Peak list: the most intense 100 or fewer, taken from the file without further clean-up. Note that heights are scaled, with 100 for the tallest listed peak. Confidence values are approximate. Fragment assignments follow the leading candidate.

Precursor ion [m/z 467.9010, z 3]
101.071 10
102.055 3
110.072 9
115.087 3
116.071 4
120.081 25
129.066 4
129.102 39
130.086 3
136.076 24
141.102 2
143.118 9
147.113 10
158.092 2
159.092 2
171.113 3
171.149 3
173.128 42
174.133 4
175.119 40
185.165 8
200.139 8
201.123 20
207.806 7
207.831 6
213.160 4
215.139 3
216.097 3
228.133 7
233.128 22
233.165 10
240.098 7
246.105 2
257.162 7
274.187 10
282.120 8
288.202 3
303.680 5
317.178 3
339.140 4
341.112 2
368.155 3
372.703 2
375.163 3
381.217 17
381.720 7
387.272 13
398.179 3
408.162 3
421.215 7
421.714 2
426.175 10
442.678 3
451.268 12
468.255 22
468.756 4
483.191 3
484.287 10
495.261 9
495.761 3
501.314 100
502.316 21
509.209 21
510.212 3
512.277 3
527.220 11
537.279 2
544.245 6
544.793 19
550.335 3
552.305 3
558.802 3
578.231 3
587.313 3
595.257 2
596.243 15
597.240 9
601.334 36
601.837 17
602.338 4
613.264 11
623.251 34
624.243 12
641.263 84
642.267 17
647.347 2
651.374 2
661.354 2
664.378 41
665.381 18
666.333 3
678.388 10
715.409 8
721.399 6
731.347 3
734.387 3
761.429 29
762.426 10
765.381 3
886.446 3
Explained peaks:
m/z 501.314: y4
m/z 641.263: b6
m/z 664.378: y5
m/z 175.119: y1
m/z 623.251: b6-H2O
m/z 761.429: y6
m/z 136.076: Imm-Y
m/z 502.316: y4 13C
m/z 509.209: b5-H2O
m/z 665.381: y5 13C
m/z 381.217: y6++
m/z 642.267: b6 13C
m/z 387.272: y3
m/z 624.243: b6-NH3
m/z 613.264: a6
m/z 527.220: b5
m/z 484.287: y4-NH3
m/z 762.426: y6 13C
m/z 274.187: y2
m/z 426.175: b4
m/z 110.072: Imm-H
m/z 282.120: b2
m/z 185.165: int. LV-CO
m/z 200.139: int. NL-CO
m/z 381.720: y6++ 13C
m/z 257.162: y2-NH3
m/z 228.133: int. NL
m/z 339.140: b3
m/z 213.160: int. LV
m/z 398.179: a4
m/z 442.678: b8-NH3++
m/z 408.162: b4-H2O
m/z 510.212: b5-H2O 13C
m/z 216.097: int. TN
m/z 375.163: int. NPY
m/z 587.313: int. PYNLV
m/z 647.347: y5-NH3
m/z 158.092: y1-NH3
m/z 372.703: y6-NH3++
Top candidate: [Carbamidomethyl]-SHGSTNPYNLVR
Match confidence: weak, 45%
Next best: SH[Carbamidomethyl]GSTNPYNLVR (very weak, 30%)
Same sequence; the site is what is uncertain.
Neutral mass: 1400.681 Da

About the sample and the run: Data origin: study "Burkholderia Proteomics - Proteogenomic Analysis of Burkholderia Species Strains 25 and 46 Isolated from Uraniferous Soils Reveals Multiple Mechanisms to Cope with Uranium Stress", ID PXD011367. organism=Burkholderia sp. H5.7(2011). Experimental condition: strain: SRS-46; genome: SAMN08567954; material: cells; treatment: uranyl nitrate; dose: 1000 µM uranium; time: 1 day; medium: 4 M medium with 0.04% yeast extract. The protein sample was treated with trypsin for digestion. The instrument in this experiment was Q Exactive.